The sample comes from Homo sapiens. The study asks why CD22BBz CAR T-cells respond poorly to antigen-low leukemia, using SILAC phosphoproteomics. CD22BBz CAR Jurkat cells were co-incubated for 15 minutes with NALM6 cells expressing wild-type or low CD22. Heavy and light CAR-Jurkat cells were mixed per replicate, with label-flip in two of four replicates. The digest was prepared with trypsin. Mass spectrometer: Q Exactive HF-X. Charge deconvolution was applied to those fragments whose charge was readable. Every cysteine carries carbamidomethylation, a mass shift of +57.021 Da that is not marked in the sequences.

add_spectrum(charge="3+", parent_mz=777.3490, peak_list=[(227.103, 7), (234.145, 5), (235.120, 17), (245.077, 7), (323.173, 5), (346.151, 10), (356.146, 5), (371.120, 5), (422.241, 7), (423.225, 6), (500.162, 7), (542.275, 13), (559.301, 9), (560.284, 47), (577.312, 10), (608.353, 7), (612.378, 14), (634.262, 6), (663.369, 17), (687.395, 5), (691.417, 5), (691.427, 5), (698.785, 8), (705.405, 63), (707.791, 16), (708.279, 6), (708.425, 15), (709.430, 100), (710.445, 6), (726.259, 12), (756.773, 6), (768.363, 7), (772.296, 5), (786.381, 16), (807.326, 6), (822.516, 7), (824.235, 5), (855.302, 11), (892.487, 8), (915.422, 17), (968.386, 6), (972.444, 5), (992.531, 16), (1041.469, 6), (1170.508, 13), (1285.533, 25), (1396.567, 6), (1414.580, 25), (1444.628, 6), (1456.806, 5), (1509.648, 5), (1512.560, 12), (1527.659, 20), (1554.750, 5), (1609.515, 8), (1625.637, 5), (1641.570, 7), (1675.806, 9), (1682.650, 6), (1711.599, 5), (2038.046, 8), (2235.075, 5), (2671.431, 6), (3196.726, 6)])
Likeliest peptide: HPEPVPEEGS(ph)EDELPPQVHK
Confidence: high
Modifications: phosphorylation on S10
Chemical formula: C98H149N26O38P
Calculated mass: 2329.0264 Da
Precursor error: -0.5 ppm
Cleavages seen: 8 of 19
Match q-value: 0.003
Source protein: Autophagy-related protein 9A (ATG9A, Q7Z3C6)
Organism: Homo sapiens
Observed mass: 2329.025 Da
Explained peaks:
227.10 internal PE
235.12 b2
245.08 internal ED
323.17 internal PPQ
346.15 b3-H2O
356.15 internal PEE
422.24 internal PPQV
423.23 internal PEPV
542.28 b5-H2O
559.30 internal PPQVH
560.28 b5
608.35 y5
705.41 y6
707.79 b13-H3PO4++
768.36 b7-H2O
786.38 b7
915.42 b8
972.44 b9
1041.47 b10-H3PO4
1170.51 b11-H3PO4
1285.53 b12-H3PO4
1414.58 b13-H3PO4
1512.56 b13
1527.66 b14-H3PO4
1625.64 b14